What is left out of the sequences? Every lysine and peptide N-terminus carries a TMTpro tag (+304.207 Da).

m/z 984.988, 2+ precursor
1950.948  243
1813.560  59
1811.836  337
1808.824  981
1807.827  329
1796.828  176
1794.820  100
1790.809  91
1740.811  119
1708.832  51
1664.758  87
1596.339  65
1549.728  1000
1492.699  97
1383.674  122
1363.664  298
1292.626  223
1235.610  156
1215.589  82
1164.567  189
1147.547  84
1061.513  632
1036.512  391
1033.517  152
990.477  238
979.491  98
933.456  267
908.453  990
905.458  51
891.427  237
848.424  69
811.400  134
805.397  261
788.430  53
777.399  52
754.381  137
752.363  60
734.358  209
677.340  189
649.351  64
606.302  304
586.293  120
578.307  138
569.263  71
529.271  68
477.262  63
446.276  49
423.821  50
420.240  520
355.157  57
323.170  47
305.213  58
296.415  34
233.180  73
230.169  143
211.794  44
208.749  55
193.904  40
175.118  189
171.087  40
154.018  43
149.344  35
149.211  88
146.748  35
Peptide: DGEAGAQGAPGPAGPAGER, probability 99%
Elemental formula: C75[13C]7H130N24[15N]2O30 | Calculated mass: 1967.9622 Da | Cleavages seen: 14 of 18 | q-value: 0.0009 | From protein: Collagen alpha-1(I) chain (Col1a1, P11087) | Residues: 602-620 | Order taken from the database: P12-A13, P15-E18
Peak labels:
1950.948  243 (n/a)
1813.560  59 (n/a)
1811.836  337 (n/a)
1808.824  981 (n/a)
1807.827  329 (n/a)
1796.828  176 (n/a)
1794.820  100 (n/a)
1790.809  91 (n/a)
1740.811  119 (n/a)
1708.832  51 (n/a)
1664.758  87 (n/a)
1596.339  65 (n/a)
1549.728  1000 (y(18))
1492.699  97 (y(17))
1383.674  122 (b(13))
1363.664  298 (y(16))
1292.626  223 (y(15))
1235.610  156 (y(14))
1215.589  82 (b(11))
1164.567  189 (y(13))
1147.547  84 (y(13)-NH3)
1061.513  632 (b(9))
1036.512  391 (y(12))
1033.517  152 (a(9))
990.477  238 (b(8))
979.491  98 (y(11))
933.456  267 (b(7))
908.453  990 (y(10))
905.458  51 (a(7))
891.427  237 (y(10)-NH3)
848.424  69 (n/a)
811.400  134 (y(9))
805.397  261 (b(6))
788.430  53 (n/a)
777.399  52 (a(6))
754.381  137 (y(8))
752.363  60 (n/a)
734.358  209 (b(5))
677.340  189 (b(4))
649.351  64 (n/a)
606.302  304 (b(3))
586.293  120 (y(6))
578.307  138 (a(3))
569.263  71 (y(6)-NH3)
529.271  68 (y(5))
477.262  63 (b(2))
446.276  49 (n/a)
423.821  50 (n/a)
420.240  520 (b(1))
355.157  57 (PAGE internal)
323.170  47 (APGP internal)
305.213  58 (cleaved tag)
296.415  34 (n/a)
233.180  73 (n/a)
230.169  143 (n/a)
211.794  44 (n/a)
208.749  55 (n/a)
193.904  40 (n/a)
175.118  189 (y(1))
171.087  40 (n/a)
154.018  43 (n/a)
149.344  35 (n/a)
149.211  88 (n/a)
146.748  35 (n/a)

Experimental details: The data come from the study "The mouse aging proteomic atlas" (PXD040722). This sample is of Mus musculus origin. Sample conditions: strain: C57BL/6J; genotype: wild type; mixed in run: ages 6, 15, 24 and 30 months. Peptides were produced with trypsin as the protease. For these measurements the instrument was Orbitrap Fusion Lumos.